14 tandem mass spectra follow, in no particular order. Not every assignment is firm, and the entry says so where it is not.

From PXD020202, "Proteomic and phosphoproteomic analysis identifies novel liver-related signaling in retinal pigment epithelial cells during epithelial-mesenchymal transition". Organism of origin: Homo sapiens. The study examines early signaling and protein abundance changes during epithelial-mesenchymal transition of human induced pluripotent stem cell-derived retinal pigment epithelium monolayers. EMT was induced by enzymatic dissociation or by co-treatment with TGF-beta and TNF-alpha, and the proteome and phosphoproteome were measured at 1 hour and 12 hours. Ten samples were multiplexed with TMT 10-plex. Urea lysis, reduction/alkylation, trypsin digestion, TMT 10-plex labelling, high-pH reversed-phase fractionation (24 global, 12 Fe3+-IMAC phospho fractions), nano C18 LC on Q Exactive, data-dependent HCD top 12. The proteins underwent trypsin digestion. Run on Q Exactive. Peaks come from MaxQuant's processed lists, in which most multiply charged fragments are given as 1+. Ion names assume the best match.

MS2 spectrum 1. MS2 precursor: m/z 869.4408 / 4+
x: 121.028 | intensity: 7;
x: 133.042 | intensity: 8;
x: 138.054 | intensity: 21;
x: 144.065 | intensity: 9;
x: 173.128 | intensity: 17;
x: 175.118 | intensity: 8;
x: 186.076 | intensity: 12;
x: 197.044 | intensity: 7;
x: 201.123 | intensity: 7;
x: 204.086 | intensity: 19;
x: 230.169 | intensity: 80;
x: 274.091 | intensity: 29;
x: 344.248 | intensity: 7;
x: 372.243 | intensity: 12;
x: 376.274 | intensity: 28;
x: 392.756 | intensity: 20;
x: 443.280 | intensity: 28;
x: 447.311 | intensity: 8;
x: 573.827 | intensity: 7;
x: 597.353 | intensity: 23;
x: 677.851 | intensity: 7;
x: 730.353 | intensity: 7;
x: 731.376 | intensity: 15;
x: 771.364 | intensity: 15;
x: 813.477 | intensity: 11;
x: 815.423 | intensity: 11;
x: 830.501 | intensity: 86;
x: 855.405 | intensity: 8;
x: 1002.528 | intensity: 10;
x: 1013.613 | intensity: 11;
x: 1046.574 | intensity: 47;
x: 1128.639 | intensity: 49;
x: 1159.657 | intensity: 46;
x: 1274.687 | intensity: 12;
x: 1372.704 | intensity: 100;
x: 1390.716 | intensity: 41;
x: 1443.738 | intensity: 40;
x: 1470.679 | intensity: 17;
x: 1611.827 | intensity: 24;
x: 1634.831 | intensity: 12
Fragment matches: 175.118 (y1 +R) | 830.501 (y5) | 1046.574 (y7 +SE) | 1159.657 (y8 +I) | 1274.687 (y9 +D) | 1634.831 (y12 +C(cam)SL) | 1470.679 (b8) | 771.364 (b9(2+) +A) | 813.477 (y5-NH3) | 392.756 (b3-H3PO4(2+)) | 443.280 (b4-H3PO4(2+)) | 1013.613 (b5-H3PO4) | 1128.639 (b6-H3PO4) | 1372.704 (b8-H3PO4) | 1443.738 (b9-H3PO4) | 815.423 (b11-H3PO4(2+)) | 855.405 (b11-H2O(2+)) | 173.128 (internal SL-CO) | 201.123 (internal SL) | 133.042 (imm(C(cam))) | 230.169 (tag ion)
Putative IDs:
* (tmt)-K(tmt)QS(ph)TQDEDAVSLC(cam)SLDISEPSNK(tmt)R - 90%
* (tmt)-K(tmt)QST(ph)QDEDAVSLC(cam)SLDISEPSNK(tmt)R - 10%
These differ only in where the modification sits.

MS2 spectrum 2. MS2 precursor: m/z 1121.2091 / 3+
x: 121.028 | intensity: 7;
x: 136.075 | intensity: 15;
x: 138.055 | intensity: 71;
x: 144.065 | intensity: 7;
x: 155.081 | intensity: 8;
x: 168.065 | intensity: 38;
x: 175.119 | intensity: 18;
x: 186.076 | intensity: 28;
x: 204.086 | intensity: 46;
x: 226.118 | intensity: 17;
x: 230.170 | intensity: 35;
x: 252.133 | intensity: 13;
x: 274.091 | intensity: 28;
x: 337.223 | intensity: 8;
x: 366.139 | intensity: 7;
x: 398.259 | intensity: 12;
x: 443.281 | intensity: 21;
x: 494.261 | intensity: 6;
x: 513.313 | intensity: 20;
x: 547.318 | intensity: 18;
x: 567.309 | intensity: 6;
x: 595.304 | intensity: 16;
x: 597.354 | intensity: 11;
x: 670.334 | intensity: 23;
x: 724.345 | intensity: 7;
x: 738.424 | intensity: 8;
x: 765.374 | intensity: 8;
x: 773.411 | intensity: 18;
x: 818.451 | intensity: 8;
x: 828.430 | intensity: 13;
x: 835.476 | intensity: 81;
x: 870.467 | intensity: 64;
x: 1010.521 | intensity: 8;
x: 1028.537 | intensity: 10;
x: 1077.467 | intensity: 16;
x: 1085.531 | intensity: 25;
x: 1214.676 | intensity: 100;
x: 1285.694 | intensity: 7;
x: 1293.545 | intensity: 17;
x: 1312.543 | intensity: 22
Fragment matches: 175.119 (y1 +R) | 513.313 (y4 +PLQ) | 738.424 (y6 +PQ) | 835.476 (y7 +P) | 1285.694 (y12) | 595.304 (b3 +(tmt)-S(ph)VV) | 724.345 (b4 +E) | 1312.543 (b9) | 818.451 (y7-NH3) | 398.259 (b2-H3PO4) | 828.430 (b6-H3PO4) | 1085.531 (b8-H3PO4) | 567.309 (a3) | 226.118 (internal APG) | 252.133 (internal PPG) | 494.261 (internal PPGLE) | 230.170 (tag ion)
Putative IDs:
* (tmt)-S(ph)VVESDQEEPPGLEAAEAPGPQPPQPLQR - 90%

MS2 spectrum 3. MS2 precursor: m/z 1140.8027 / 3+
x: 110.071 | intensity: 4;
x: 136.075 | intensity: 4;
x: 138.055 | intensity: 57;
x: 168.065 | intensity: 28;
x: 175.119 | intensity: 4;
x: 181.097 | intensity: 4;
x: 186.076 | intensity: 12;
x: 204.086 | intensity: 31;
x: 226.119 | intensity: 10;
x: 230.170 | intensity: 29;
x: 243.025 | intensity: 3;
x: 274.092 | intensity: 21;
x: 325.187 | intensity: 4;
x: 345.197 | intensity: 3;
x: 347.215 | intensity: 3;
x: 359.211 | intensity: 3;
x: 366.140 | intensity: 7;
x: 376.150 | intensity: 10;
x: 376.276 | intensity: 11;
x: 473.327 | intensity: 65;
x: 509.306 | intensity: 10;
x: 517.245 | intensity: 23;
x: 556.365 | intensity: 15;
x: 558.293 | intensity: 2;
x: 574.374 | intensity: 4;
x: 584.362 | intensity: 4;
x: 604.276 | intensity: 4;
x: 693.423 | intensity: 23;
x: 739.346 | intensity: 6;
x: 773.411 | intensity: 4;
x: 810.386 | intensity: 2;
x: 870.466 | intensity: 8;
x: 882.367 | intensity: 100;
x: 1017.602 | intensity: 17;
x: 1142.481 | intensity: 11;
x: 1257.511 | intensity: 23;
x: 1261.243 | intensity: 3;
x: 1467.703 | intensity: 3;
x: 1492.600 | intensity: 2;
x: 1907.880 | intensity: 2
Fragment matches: 376.276 (y1 +K(tmt)) | 473.327 (y2 +P) | 558.293 (y7(2+)) | 345.197 (b1 +(tmt)-D) | 517.245 (b3 +GD) | 604.276 (b4 +S) | 882.367 (b6 +YD) | 1142.481 (b8 +PY) | 1257.511 (b9 +D) | 556.365 (y3-H3PO4) | 693.423 (y4-H3PO4) | 347.215 (y4-H3PO4(2+)) | 1017.602 (y7-H3PO4) | 509.306 (y7-H3PO4(2+)) | 226.119 (internal PQ) | 325.187 (internal PQV) | 376.150 (internal YDP) | 110.071 (imm(H)) | 136.075 (imm(Y)) | 230.170 (tag ion)
Putative IDs:
* (tmt)-DGDSYDPYDFS(ph)DTEEEMPQVHT(ph)PK(tmt) - 55%
* (tmt)-DGDSYDPYDFSDT(ph)EEEMPQVHT(ph)PK(tmt) - 35%
These differ only in where the modification sits.

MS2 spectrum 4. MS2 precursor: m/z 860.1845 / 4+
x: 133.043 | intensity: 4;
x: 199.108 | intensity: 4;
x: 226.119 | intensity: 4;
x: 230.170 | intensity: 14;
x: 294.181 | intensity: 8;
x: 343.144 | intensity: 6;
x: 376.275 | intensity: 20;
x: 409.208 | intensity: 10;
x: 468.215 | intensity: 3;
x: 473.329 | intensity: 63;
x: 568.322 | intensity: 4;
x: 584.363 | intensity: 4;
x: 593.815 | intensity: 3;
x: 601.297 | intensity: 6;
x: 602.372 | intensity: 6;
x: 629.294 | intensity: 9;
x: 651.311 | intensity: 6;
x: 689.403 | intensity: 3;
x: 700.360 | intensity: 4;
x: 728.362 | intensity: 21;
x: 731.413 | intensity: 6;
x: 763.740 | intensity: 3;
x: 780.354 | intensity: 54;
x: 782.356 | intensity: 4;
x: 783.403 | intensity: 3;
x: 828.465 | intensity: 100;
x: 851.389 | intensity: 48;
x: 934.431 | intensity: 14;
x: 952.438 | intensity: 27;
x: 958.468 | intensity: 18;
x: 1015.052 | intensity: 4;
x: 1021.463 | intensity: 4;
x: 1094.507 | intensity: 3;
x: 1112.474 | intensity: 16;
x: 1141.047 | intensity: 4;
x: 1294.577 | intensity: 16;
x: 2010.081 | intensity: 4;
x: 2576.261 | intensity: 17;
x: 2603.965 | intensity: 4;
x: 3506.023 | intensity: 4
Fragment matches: 376.275 (y1 +K(tmt)) | 473.329 (y2 +P) | 602.372 (y3 +E) | 731.413 (y4 +E) | 828.465 (y5 +P) | 651.311 (b3 +(tmt)-C(cam)FN) | 780.354 (b4 +E) | 851.389 (b5 +A) | 952.438 (b6 +T) | 1112.474 (b7 +C(cam)) | 584.363 (y3-H2O) | 934.431 (b6-H2O) | 1294.577 (b9-H2O) | 226.119 (internal QP) | 294.181 (internal VPP) | 409.208 (internal PPVD) | 629.294 (internal PPVDGY) | 133.043 (imm(C(cam))) | 230.170 (tag ion)
Putative IDs:
* (tmt)-C(cam)FNEATC(cam)ISVPPVDGYVMVLQPEEPK(tmt) - 90%

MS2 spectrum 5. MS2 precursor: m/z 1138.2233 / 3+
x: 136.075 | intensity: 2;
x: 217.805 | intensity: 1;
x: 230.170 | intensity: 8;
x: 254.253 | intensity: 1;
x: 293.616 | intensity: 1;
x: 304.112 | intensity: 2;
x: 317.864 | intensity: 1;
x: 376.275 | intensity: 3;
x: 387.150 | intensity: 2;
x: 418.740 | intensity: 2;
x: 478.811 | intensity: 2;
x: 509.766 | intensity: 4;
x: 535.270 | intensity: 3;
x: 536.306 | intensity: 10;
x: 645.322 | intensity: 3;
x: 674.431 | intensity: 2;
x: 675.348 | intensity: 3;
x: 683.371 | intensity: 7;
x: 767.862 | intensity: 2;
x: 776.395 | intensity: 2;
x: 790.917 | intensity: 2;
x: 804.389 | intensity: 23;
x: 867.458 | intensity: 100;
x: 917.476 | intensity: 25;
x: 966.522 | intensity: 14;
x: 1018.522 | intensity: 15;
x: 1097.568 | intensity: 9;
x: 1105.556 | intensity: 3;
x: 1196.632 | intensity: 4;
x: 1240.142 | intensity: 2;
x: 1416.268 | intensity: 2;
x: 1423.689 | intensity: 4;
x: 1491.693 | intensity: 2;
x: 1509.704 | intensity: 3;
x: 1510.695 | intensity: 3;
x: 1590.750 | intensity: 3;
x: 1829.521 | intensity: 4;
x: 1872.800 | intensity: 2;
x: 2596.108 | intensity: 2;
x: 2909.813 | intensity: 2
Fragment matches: 376.275 (y1 +K(tmt)) | 536.306 (y2 +C(cam)) | 683.371 (y3 +F) | 867.458 (y5 +PS) | 966.522 (y6 +V) | 1097.568 (y7 +M) | 1196.632 (y8 +V) | 675.348 (b4) | 804.389 (b5 +E) | 917.476 (b6 +I) | 1018.522 (b7 +T) | 1105.556 (b8 +S) | 1509.704 (b12) | 1491.693 (b12-H2O) | 1590.750 (b13-H2O) | 776.395 (a5) | 304.112 (internal TDS) | 136.075 (imm(Y)) | 230.170 (tag ion) | 1510.695 (b12 iso1)
Putative IDs:
* (tmt)-SQTEEITSTTDSVYTGGTEVMVPSFC(cam)K(tmt) - 99%

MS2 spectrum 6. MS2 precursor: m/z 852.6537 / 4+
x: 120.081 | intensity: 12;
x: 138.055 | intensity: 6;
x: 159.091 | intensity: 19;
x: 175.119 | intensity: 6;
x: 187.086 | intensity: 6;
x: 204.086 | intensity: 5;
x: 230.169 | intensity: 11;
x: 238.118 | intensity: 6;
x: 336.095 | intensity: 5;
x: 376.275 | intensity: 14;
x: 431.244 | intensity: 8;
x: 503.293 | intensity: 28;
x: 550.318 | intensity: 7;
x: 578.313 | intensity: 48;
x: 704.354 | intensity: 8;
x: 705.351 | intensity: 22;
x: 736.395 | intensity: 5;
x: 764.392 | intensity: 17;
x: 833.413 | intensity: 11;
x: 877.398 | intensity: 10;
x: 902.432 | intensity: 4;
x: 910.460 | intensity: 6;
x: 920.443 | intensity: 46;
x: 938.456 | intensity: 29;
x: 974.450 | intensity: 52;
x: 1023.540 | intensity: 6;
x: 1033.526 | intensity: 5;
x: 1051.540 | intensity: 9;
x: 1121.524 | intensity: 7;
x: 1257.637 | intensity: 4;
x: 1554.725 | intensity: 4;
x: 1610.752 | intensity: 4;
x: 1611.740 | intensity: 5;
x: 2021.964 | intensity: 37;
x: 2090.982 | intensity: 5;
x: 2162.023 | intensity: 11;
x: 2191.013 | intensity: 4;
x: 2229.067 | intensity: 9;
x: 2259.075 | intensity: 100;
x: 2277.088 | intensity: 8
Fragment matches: 175.119 (y1 +R) | 503.293 (y4 +SLQ) | 705.351 (y6 +SD) | 877.398 (y8 +GD) | 974.450 (y9 +P) | 1121.524 (y10 +F) | 1610.752 (y15) | 2021.964 (y19) | 431.244 (b3 +(tmt)-GGS) | 578.313 (b4 +F) | 764.392 (b5 +W) | 938.456 (b7 +SS) | 1051.540 (b8 +I) | 1554.725 (b13) | 2090.982 (y20-H3PO4) | 2162.023 (y21-H3PO4) | 2259.075 (y22-H3PO4) | 833.413 (b6-H2O) | 920.443 (b7-H2O) | 1033.526 (b8-H2O) | 550.318 (a4) | 736.395 (a5) | 910.460 (a7) | 1023.540 (a8) | 336.095 (internal PAS(ph)) | 120.081 (imm(F)) | 159.091 (imm(W)) | 230.169 (tag ion)
Putative IDs:
* (tmt)-GGSFWSSIPAS(ph)PASRPGSFTFPGDSDSLQR - 95%

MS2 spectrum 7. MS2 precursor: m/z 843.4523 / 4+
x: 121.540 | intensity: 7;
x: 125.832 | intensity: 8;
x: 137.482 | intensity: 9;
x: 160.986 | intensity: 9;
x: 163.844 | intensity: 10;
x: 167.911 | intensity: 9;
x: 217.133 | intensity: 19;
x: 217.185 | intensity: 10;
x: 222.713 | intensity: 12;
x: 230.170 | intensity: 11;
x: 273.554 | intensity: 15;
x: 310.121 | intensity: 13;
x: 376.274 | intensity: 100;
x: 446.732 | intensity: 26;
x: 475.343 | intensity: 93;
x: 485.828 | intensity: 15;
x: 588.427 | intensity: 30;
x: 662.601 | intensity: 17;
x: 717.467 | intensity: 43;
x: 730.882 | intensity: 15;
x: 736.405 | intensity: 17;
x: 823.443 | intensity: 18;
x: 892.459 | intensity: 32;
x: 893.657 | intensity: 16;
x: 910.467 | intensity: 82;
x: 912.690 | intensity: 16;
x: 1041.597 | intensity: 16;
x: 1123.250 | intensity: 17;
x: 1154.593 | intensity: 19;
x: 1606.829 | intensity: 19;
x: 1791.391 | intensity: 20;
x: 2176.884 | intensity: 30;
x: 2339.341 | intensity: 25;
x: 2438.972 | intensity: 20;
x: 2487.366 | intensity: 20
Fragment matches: 376.274 (y1 +K(tmt)) | 475.343 (y2 +V) | 588.427 (y3 +L) | 717.467 (y4 +E) | 736.405 (b4) | 823.443 (b5 +S) | 910.467 (b6 +S) | 1154.593 (b8 +PF) | 892.459 (b6-H2O) | 230.170 (tag ion)
Putative IDs:
* (tmt)-YTELSSPFVTESQQDALLQGMVELVK(tmt) - 90%

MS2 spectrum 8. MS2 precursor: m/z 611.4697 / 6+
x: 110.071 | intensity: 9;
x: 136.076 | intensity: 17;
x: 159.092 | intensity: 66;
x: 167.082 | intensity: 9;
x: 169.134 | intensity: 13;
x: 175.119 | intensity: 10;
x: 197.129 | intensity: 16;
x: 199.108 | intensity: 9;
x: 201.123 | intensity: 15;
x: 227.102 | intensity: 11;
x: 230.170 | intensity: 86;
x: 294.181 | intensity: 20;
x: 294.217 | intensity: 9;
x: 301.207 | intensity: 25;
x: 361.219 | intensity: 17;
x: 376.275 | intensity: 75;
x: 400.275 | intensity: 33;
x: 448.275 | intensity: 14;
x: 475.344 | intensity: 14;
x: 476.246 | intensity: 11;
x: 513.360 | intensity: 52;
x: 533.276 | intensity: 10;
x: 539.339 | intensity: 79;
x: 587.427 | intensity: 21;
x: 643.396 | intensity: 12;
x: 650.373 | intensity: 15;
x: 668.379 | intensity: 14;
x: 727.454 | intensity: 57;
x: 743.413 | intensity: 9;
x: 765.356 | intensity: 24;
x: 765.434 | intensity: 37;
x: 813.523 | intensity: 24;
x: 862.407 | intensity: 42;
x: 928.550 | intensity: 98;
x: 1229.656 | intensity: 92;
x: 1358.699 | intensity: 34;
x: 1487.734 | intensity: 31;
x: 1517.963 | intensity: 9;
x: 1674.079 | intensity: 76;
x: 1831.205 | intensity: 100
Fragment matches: 376.275 (y1 +K(tmt)) | 539.339 (y2 +Y) | 668.379 (y3 +E) | 765.434 (y4 +P) | 587.427 (b1 +(tmt)-K(tmt)) | 294.217 (b1(2+)) | 813.523 (b3 +PE) | 928.550 (b4 +D) | 1229.656 (b6 +WD) | 1358.699 (b7 +E) | 1487.734 (b8 +E) | 650.373 (y3-H2O) | 169.134 (internal PV-CO) | 197.129 (internal PV) | 199.108 (internal PE-CO) | 227.102 (internal PE) | 294.181 (internal PPV) | 136.076 (imm(Y)) | 159.092 (imm(W)) | 230.170 (tag ion)
Putative IDs:
* (tmt)-K(tmt)PEDWDEEM(ox)DGEWEPPVIQNPEYK(tmt) - 90%

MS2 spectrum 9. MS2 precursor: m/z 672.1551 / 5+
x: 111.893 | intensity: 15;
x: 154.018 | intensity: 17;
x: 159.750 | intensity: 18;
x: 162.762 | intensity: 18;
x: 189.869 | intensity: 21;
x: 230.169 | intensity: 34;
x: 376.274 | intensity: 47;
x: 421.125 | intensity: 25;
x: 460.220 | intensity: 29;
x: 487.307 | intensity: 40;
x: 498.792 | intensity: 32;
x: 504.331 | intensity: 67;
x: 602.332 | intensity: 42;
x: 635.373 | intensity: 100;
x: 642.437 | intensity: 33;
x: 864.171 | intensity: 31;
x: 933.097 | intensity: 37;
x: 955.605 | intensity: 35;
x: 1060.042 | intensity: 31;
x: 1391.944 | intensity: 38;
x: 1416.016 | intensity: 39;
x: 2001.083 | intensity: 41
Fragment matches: 376.274 (y1 +K(tmt)) | 504.331 (y2 +Q) | 635.373 (y3 +M) | 487.307 (b3 +(tmt)-SVA) | 602.332 (b4 +D) | 230.169 (tag ion)
Putative IDs:
* (tmt)-SVADGQESTPPTPAPTSGIVGALMEVMQK(tmt) - 60%

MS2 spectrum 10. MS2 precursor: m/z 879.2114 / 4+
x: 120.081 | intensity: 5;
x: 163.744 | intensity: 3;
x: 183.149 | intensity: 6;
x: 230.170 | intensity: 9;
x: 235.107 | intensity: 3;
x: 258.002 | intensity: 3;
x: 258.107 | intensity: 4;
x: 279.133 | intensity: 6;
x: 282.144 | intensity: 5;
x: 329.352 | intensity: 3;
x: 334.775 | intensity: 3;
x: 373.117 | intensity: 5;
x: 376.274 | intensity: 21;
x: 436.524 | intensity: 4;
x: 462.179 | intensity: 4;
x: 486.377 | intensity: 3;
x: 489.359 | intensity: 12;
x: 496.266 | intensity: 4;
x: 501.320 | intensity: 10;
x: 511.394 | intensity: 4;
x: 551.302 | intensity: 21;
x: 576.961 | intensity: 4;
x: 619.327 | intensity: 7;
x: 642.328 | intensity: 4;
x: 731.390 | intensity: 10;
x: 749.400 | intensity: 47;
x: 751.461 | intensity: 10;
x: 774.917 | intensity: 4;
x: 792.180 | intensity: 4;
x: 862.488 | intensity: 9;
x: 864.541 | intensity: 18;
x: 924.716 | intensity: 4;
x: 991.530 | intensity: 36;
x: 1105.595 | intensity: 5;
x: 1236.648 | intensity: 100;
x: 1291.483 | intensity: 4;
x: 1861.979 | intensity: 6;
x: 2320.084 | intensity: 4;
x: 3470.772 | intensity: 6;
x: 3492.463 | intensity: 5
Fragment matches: 501.320 (y4) | 751.461 (y6 +HL) | 864.541 (y7 +I) | 1236.648 (y10 +PC(cam)D) | 1861.979 (y16) | 551.302 (b3 +(tmt)-FSS) | 749.400 (b5 +PT) | 862.488 (b6 +L) | 991.530 (b7 +E) | 731.390 (b5-H2O) | 235.107 (internal FS) | 373.117 (internal PC(cam)D) | 120.081 (imm(F)) | 230.170 (tag ion)
Putative IDs:
* (tmt)-FSSPTLELQGEFSPLQSSLPC(cam)DIHLVNLR - 90%

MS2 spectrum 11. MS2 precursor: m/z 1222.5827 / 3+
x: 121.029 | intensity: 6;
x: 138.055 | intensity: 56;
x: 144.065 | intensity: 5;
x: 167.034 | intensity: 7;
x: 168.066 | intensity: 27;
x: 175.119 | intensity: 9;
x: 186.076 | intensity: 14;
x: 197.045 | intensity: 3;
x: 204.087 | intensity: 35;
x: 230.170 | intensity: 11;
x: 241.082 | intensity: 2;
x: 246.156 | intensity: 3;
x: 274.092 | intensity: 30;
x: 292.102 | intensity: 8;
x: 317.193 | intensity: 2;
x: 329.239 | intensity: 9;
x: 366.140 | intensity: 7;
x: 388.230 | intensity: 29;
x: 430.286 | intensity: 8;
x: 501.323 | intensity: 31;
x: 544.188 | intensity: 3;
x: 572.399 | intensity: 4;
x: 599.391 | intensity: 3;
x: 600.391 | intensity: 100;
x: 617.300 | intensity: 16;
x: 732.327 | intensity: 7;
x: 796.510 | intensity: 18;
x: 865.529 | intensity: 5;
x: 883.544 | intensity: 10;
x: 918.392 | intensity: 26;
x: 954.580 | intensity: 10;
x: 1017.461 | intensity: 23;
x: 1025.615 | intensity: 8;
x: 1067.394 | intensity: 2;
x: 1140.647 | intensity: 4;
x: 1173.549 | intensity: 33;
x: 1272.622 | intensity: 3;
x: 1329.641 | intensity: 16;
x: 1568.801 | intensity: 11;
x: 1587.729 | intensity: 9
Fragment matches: 175.119 (y1 +R) | 246.156 (y2 +A) | 317.193 (y3 +A) | 388.230 (y4 +A) | 617.300 (y6 +ND) | 732.327 (y7 +D) | 918.392 (y9 +GE) | 1017.461 (y10 +V) | 1173.549 (y12 +GV) | 1272.622 (y13 +V) | 1329.641 (y14 +G) | 1587.729 (y16 +EE) | 329.239 (b1 +(tmt)-V) | 430.286 (b2 +T) | 501.323 (b3 +A) | 600.391 (b4 +V) | 796.510 (b6 +PV) | 883.544 (b7 +S) | 954.580 (b8 +A) | 1025.615 (b9 +A) | 1140.647 (b10 +D) | 865.529 (b7-H2O) | 1568.801 (b14-H3PO4) | 572.399 (a4) | 230.170 (tag ion)
Putative IDs:
* (tmt)-VTAVPVSAADS(ph)TEELAEVEEGVGVVGEDNDAAAR - 65%
* (tmt)-VTAVPVSAADST(ph)EELAEVEEGVGVVGEDNDAAAR - 30%
These differ only in where the modification sits.

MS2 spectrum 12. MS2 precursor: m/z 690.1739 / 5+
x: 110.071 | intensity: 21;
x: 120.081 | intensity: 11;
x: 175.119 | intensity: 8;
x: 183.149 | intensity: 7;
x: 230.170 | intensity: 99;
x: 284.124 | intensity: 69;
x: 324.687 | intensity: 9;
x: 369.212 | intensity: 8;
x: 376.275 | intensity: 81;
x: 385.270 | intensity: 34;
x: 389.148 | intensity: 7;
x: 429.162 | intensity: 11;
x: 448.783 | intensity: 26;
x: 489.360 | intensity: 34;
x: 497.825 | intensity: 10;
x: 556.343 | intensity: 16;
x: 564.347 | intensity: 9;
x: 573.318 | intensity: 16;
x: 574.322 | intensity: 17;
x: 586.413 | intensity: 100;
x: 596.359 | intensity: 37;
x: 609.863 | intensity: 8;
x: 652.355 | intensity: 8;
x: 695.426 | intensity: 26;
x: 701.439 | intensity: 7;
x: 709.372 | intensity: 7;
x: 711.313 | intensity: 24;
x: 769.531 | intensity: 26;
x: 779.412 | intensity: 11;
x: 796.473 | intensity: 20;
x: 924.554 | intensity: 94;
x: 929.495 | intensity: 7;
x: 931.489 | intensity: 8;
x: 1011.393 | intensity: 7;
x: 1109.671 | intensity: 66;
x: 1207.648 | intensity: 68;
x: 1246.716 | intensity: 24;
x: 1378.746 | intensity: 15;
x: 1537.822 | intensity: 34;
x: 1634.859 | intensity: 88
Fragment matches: 376.275 (y1 +K(tmt)) | 596.359 (y3 +GY) | 695.426 (y4 +V) | 796.473 (y5 +T) | 652.355 (y9(2+)) | 924.554 (b4) | 1246.716 (b7 +PPQ) | 1634.859 (b10 +C(cam)LD) | 284.124 (internal PAD) | 389.148 (internal C(cam)LD) | 711.313 (internal PPQC(cam)LD) | 110.071 (imm(H)) | 230.170 (tag ion)
Putative IDs:
* (tmt)-SYSK(tmt)PPQC(cam)LDIPADLPLC(cam)HTVGYK(tmt) - 90%

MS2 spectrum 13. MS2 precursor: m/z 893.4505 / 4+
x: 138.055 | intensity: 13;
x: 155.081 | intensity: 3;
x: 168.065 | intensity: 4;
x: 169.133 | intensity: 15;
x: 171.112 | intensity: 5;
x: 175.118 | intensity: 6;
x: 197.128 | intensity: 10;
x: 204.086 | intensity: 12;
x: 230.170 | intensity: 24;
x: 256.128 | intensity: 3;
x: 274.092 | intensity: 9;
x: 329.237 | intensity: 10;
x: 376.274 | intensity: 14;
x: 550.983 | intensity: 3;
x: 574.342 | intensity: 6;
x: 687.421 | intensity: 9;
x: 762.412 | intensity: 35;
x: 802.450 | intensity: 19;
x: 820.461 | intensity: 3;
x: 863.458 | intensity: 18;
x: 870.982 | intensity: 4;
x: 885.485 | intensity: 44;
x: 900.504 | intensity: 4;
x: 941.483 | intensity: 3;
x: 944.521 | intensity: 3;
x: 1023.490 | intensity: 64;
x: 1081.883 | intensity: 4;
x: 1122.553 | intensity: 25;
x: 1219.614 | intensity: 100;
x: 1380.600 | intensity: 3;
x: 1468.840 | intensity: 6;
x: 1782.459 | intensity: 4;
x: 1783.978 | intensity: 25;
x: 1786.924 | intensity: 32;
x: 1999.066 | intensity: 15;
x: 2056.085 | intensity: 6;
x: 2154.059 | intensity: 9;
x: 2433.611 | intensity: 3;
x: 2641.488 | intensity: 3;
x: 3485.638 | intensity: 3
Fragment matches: 175.118 (y1 +R) | 762.412 (y6) | 863.458 (y7 +T) | 1023.490 (y8 +C(cam)) | 1122.553 (y9 +V) | 1219.614 (y10 +P) | 329.237 (b1 +(tmt)-V) | 574.342 (b4 +SGT) | 687.421 (b5 +L) | 802.450 (b6 +D) | 941.483 (b13(2+)) | 2154.059 (b16 +SQG) | 885.485 (b7-H3PO4) | 1468.840 (b10-H3PO4) | 1783.978 (b13-H3PO4) | 1999.066 (b15-H3PO4) | 2056.085 (b16-H3PO4) | 155.081 (internal GP) | 169.133 (internal PV-CO) | 197.128 (internal PV) | 256.128 (internal GPT) | 230.170 (tag ion)
Putative IDs:
* (tmt)-VSGTLDT(ph)PEK(tmt)TVDSQGPTPVC(cam)TPTFLER - 98%

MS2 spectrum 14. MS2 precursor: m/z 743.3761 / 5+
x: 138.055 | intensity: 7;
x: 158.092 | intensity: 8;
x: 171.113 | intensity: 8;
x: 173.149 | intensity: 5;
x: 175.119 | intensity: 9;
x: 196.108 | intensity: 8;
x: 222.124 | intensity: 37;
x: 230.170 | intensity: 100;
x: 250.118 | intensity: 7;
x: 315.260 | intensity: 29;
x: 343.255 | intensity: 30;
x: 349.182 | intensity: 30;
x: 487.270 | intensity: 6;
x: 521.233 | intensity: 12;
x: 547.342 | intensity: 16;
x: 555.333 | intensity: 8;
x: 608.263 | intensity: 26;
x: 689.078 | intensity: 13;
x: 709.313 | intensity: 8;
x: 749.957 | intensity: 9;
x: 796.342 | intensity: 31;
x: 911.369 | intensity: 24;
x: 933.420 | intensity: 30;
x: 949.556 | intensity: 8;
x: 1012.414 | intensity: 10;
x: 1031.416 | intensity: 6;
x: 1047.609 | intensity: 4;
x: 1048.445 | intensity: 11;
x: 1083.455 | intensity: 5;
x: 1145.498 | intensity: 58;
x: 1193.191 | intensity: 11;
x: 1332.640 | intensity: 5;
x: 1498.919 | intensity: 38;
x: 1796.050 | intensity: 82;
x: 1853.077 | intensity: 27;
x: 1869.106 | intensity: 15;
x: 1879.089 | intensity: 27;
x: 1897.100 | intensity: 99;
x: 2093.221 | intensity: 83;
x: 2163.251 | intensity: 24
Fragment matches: 175.119 (y1 +R) | 349.182 (y3 +SS) | 521.233 (y5 +GD) | 608.263 (y6 +S) | 709.313 (y7 +T) | 796.342 (y8 +S) | 911.369 (y9 +D) | 1012.414 (y10 +T) | 1083.455 (y11 +A) | 487.270 (b2 +(tmt)-QE) | 1498.919 (b7) | 749.957 (b7(2+)) | 1796.050 (b10 +PAE) | 1897.100 (b11 +T) | 2093.221 (b13 +PV) | 158.092 (y1-NH3) | 1879.089 (b11-H2O) | 1869.106 (a11) | 171.113 (internal VA) | 230.170 (tag ion)
Putative IDs:
* (tmt)-QEK(tmt)PAEK(tmt)PAETPVATS(ph)PTATDSTSGDSSR - 60%
* (tmt)-QEK(tmt)PAEK(tmt)PAETPVATSPT(ph)ATDSTSGDSSR - 20%
* (tmt)-QEK(tmt)PAEK(tmt)PAETPVAT(ph)SPTATDSTSGDSSR - 15%
* (tmt)-QEK(tmt)PAEK(tmt)PAET(ph)PVATSPTATDSTSGDSSR - 10%
These differ only in where the modification sits.